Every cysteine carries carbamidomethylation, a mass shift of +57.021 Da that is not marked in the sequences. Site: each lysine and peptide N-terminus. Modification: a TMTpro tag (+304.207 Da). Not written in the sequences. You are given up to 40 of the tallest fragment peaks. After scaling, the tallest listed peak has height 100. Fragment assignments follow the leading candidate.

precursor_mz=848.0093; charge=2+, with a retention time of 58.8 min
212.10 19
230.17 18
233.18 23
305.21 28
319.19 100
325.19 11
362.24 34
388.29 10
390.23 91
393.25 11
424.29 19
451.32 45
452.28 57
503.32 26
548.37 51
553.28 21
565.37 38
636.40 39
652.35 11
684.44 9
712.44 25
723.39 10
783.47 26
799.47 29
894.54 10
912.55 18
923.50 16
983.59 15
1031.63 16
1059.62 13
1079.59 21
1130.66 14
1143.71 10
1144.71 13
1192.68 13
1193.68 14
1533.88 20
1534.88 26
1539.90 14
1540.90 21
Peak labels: tag ion (305.21) | a1 (424.29) | y1 (451.32) | b1 (452.28) | b2 (565.37) | y3 (636.40) | a3 (684.44) | b3 (712.44) | y4 (783.47) | b4 (799.47) | b5-H2O (894.54) | b5 (912.55) | y6 (983.59) | a6 (1031.63) | b6 (1059.62) | y7 (1130.66)
ID: FLFSLFGQK (confidence 0.99)
Modifications: only the fixed ones; Theoretical neutral mass: 1694.0053 Da; Error: -0.7 ppm; Explained intensity: 40%; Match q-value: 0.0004; Order taken from the database: G7-Q8

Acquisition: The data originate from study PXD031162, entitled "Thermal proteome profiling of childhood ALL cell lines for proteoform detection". This sample is of Homo sapiens origin. enzyme=trypsin. Note that the data were acquired on Q Exactive HF with HCD fragmentation.